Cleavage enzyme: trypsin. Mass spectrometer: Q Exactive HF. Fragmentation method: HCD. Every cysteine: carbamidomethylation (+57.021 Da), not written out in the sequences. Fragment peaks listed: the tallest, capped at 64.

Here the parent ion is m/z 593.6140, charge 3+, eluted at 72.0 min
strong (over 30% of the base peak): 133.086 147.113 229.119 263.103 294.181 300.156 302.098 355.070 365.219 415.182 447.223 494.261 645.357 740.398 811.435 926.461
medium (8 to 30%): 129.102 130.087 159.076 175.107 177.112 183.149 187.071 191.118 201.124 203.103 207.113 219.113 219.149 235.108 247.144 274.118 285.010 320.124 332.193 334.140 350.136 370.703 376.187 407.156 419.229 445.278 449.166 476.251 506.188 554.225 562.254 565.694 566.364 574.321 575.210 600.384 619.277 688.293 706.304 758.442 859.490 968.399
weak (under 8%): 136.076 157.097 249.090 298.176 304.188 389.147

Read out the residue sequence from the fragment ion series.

Neutral precursor mass: 1777.820 Da, from m/z 593.6140 at charge 3+.

y ions: C-terminus first, starting mass water plus a proton (19.018):
y1 147.113: +128.095 = K
y2 294.181: +147.068 = F
y3 365.219: +71.038 = A
y4 494.261: +129.042 = E
y6 740.398: +246.137 = a gap that may be F + V (this step gives no order)
y7 811.435: +71.037 = A
y8 926.461: +115.026 = D
From: last y ion; to: whole peptide (MH+); difference: 852.37 = an open gap

b-ion ladder, read starting at the N-terminus, from a single proton (1.007):
b2 229.119: +228.112 = a gap that may be D + L/I, or E + V, or M + P (this step gives no order)
b3 300.156: +71.037 = A
b4 415.182: +115.026 = D
b5 562.254: +147.072 = F
b6 619.277: +57.023 = G
b7 706.304: +87.027 = S
b9 968.399: +262.095 = a gap that may be D + F, or M + M (this step gives no order)

b 706.304 plus y 926.461 differs from the neutral mass plus two protons by 147.07 = F

So far the sequence reads <gap 228.112>ADFGSFDA<gap 246.137>EAFK, with masses in place of the unread parts.

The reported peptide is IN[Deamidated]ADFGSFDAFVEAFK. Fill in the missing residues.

228.112: IN[Deamidated], 228.111 by calculation
246.137: FV, 246.137 by calculation
Peptide mass: 1777.820 Da (calculated).

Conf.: 98%
Peak assignments:
m/z 147.113: y1
m/z 294.181: y2
m/z 365.219: y3
m/z 494.261: y4
m/z 740.398: y6
m/z 370.703: y6 2+
m/z 811.435: y7
m/z 926.461: y8
m/z 229.119: b2
m/z 300.156: b3
m/z 415.182: b4
m/z 562.254: b5
m/z 619.277: b6
m/z 706.304: b7
m/z 968.399: b9
m/z 129.102: y1-H2O
m/z 130.087: y1-NH3
m/z 476.251: y4-H2O
m/z 688.293: b7-H2O
m/z 201.124: a2
m/z 159.076: int N[Deamidated]A-CO
m/z 187.071: int N[Deamidated]A
m/z 191.118: int AF-CO
m/z 207.113: int SF-CO
m/z 219.113: int AF
m/z 219.149: int FV-CO
m/z 235.108: int SF
m/z 247.144: int FV
m/z 263.103: int DF
m/z 302.098: int N[Deamidated]AD
m/z 320.124: int DFG
m/z 334.140: int ADF
m/z 350.136: int SFD
m/z 376.187: int FVE
m/z 407.156: int DFGS
m/z 447.223: int AFVE
m/z 449.166: int N[Deamidated]ADF